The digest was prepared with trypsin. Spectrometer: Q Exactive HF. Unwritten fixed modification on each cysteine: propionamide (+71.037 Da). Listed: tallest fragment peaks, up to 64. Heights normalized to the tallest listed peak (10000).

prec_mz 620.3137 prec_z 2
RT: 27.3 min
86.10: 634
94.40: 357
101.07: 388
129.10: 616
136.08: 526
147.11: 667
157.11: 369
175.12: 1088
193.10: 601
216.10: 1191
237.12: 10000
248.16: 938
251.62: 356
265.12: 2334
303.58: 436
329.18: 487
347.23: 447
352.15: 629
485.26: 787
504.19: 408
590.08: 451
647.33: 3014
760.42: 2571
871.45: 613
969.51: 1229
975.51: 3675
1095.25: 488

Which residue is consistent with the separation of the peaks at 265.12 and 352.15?
It works out to 87.03, which fits serine (S) (residue mass 87.03).

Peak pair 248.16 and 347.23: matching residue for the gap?
The gap is 99.07, which matches valine (V), residue mass 99.07.

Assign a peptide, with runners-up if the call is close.
1. TYSQIGNEVTK, near certain, 99%

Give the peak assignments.
L/I immonium 86.10, Q immonium 101.07, y1-18 129.10, Y immonium 136.08, y1 147.11, int(SQ) 216.10, a2 237.12, y2 248.16, b2 265.12, int(SQI) 329.18, y3 347.23, b3 352.15, y6 647.33, y7 760.42, y8-17 871.45, y9 975.51

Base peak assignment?
That peak, m/z 237.12, is a2: the first 2 residues (TY), charge 1+, minus CO.

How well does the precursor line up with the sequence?
The theoretical m/z is 620.3144, which gives an error of -1.2 ppm.

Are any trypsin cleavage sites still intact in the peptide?
Missed cleavages: none.